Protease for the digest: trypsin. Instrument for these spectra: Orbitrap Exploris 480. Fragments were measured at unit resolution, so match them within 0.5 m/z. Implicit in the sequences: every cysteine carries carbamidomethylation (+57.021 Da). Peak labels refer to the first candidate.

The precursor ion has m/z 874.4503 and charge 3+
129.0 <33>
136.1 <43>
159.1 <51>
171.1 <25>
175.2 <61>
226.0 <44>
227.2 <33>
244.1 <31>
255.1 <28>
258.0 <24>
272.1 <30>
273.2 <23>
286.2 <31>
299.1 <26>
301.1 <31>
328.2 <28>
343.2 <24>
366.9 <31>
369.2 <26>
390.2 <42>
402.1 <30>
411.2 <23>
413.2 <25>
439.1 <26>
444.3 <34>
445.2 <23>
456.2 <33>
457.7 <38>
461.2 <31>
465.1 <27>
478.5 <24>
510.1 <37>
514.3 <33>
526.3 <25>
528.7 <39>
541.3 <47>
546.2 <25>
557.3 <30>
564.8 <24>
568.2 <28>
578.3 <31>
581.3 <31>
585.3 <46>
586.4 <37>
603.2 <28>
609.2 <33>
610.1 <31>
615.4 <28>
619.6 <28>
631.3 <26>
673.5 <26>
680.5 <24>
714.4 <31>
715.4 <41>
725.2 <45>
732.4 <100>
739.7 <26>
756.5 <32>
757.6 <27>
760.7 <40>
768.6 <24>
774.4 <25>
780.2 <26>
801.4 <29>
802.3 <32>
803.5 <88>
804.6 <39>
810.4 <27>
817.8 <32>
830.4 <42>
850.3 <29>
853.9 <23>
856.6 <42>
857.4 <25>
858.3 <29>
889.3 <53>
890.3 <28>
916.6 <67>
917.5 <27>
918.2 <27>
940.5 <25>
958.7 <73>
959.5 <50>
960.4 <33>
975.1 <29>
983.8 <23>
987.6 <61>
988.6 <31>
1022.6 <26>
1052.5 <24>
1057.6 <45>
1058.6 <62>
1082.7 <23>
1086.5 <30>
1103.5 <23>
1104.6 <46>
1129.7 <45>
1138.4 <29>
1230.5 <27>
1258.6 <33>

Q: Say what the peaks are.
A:
y1 175.2
y2 272.1
y4 456.2
y5 585.3
y6 732.4
y6²⁺ 366.9
y7 803.5
y8 916.6
y9 987.6
y10 1058.6
y11 1129.7
y12 1258.6
b10 1103.5
b15²⁺ 817.8
b16²⁺ 853.9
b3-H2O 244.1
b4-H2O 343.2
b12-H2O²⁺ 673.5
imm Y 136.1
imm W 159.1
y7+i 804.6
y9+i 988.6

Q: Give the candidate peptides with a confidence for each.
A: SSSVEGIEKWPYEAAAIAFEAIPR
Certainty: 99%

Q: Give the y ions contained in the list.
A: y1, y2, y4, y5, y6, y7, y8, y9, y10, y11 and y12.